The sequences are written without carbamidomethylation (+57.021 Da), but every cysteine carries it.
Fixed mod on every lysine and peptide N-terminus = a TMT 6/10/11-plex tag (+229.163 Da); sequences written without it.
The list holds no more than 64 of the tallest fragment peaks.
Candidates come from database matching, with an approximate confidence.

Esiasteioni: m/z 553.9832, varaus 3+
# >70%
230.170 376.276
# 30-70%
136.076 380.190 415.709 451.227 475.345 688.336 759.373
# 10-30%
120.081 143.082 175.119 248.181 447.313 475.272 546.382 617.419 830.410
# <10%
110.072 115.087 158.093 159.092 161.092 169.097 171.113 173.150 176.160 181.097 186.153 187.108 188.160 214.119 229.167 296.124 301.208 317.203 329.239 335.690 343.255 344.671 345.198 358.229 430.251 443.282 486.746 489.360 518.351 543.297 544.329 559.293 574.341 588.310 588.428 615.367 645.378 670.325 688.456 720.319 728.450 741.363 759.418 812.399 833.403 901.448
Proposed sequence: AEEEAAAAAAAVK
Confidence in the match: 99%
Next best: none close
PTMs: only the fixed ones | Precursor error: +2.0 ppm | Explained intensity: 47% | Bond coverage: 12 of 12
Annotated peaks:
  214.119 int AAA
  230.170 whole tag
  301.208 b1
  376.276 y1
  430.251 b2
  475.345 y2
  546.382 y3
  559.293 b3
  617.419 y4
  670.325 b4-18
  688.336 b4
  688.456 y5
  741.363 b5-18
  759.373 b5
  812.399 b6-18
  830.410 b6
  901.448 b7

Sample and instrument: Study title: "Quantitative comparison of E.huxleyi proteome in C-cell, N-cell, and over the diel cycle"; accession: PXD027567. Sample organism: Emiliania huxleyi. Digestion protease: trypsin. The mass spectrometer used was Q Exactive HF, with HCD as the fragmentation method.